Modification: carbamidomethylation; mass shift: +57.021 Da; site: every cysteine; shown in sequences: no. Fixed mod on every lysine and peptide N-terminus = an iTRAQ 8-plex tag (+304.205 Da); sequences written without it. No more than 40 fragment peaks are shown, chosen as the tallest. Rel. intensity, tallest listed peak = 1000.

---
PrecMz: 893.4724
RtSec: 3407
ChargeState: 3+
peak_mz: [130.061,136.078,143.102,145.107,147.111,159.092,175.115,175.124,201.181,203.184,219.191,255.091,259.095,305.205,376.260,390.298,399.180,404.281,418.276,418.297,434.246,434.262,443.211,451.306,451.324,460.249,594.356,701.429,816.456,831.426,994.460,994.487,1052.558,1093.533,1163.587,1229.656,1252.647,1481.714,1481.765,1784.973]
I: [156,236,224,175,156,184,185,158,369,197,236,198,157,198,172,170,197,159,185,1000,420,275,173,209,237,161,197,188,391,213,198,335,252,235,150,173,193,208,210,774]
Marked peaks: y_4 (460.25), y_7 (831.43), y_8 (994.49), y_9 (1093.53), b_1 (418.30), b_3 (701.43), b_4 (816.46), b_7 (1229.66), a_1 (390.30), Y immonium (136.08), W immonium (159.09)
Proposed sequence: LPWDWQVDQLVYIEEGEVR [strong, 90%]
Modifications: only the fixed ones; Molecular formula: C117[13C]7H184N29[15N]O36; Calculated mass: 2677.3695 Da; Precursor error: +9.7 ppm; Intensity explained: 33%; Bonds covered: 8 of 18; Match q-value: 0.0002; Organism: Arachis hypogaea

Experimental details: The sample was sourced from Arachis hypogaea. Recorded for this sample: run type: fraction series; material: shell; extract: high-pH reversed-phase peptide fraction; itraq channels: mixed treatment conditions. Protein cleavage by trypsin. Run on TripleTOF 5600.